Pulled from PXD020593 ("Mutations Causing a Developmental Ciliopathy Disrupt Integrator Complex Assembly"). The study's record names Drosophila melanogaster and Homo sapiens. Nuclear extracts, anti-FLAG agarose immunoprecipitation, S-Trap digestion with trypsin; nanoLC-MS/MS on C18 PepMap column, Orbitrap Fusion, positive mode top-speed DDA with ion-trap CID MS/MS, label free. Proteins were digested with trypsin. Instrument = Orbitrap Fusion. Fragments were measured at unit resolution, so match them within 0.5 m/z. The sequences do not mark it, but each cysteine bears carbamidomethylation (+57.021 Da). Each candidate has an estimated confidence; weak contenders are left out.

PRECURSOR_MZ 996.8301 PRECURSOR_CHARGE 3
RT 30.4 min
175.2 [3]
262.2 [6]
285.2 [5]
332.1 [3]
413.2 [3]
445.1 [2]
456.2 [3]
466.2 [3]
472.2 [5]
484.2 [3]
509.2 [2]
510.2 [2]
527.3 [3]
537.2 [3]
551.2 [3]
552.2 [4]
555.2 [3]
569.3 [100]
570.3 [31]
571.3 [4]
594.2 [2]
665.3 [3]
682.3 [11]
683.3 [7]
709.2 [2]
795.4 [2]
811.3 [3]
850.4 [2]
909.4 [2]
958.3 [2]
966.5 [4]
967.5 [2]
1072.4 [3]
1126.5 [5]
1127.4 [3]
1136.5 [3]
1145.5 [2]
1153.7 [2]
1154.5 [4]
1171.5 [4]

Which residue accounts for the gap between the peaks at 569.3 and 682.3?
The difference is 113.0, which corresponds to leucine or isoleucine (L/I), residue mass 113.1.

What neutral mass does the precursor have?
Computed: 2987.468 Da. Method: (m/z − 1.00728) × 3.

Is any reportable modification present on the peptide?
Modifications to report: none.

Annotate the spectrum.
y1 +R at 175.2, y2 +S at 262.2, y4 +PL at 472.2, y5 +P at 569.3, y5++ at 285.2, y6 +L at 682.3, y7 +L at 795.4, y9 +GN at 966.5, y10 +C at 1126.5, y21++ at 1153.7, b6 at 413.2, b7 +A at 484.2, b8 +A at 555.2, b10 +GA at 683.3, b12 +GA at 811.3, b13 +F at 958.3, b14 +N at 1072.4, b15 +V at 1171.5, y5-H2O at 551.2, y5-NH3 at 552.2, b7-H2O at 466.2, b8-H2O at 537.2, b9-H2O at 594.2, a7 at 456.2, a8 at 527.3, y5 isotope at 570.3, y9 isotope at 967.5, y10 isotope at 1127.4

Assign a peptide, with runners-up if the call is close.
{"AGLGGGAAGAGAFNVNANQTYCGNLLPPLSR": "99%"}